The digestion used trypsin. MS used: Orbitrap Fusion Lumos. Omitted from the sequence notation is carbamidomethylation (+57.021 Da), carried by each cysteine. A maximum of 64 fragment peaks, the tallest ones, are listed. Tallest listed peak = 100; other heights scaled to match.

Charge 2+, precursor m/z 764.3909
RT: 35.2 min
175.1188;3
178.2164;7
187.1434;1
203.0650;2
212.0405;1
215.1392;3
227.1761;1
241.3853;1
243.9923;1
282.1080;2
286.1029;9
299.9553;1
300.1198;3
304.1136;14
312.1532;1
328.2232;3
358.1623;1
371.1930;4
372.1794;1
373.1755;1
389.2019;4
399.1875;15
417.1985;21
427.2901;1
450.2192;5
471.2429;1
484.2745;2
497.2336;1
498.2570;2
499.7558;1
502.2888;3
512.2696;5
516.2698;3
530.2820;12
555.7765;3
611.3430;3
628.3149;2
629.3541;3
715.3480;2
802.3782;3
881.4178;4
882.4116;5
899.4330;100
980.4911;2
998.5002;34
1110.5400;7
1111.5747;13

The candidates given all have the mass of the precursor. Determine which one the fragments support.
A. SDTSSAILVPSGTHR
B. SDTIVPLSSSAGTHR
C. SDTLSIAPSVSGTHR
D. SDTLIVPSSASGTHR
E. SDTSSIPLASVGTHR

Option D. Matches among the b and y ions: 3 for A, 9 for B, 5 for C, 14 for D and 3 for E.

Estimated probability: 0.99
Peak identities:
175.12: y(1)+
187.14: internal TL-CO
203.07: b(2)+
215.14: internal TL
227.18: internal LI
286.10: b(3)-H2O+
304.11: b(3)+
328.22: internal TLI
371.19: internal VPSS
389.20: a(4)+
399.19: b(4)-H2O+
417.20: b(4)+
427.29: internal TLIV
450.22: y(9)++
499.76: y(10)++
502.29: a(5)+
512.27: b(5)-H2O+
530.28: b(5)+
611.34: b(6)-H2O+
628.31: y(6)+
629.35: b(6)+
715.35: y(7)+
802.38: y(8)+
881.42: y(9)-H2O+
882.41: y(9)-NH3+
899.43: y(9)+
980.49: y(10)-H2O+
998.50: y(10)+
1111.57: y(11)+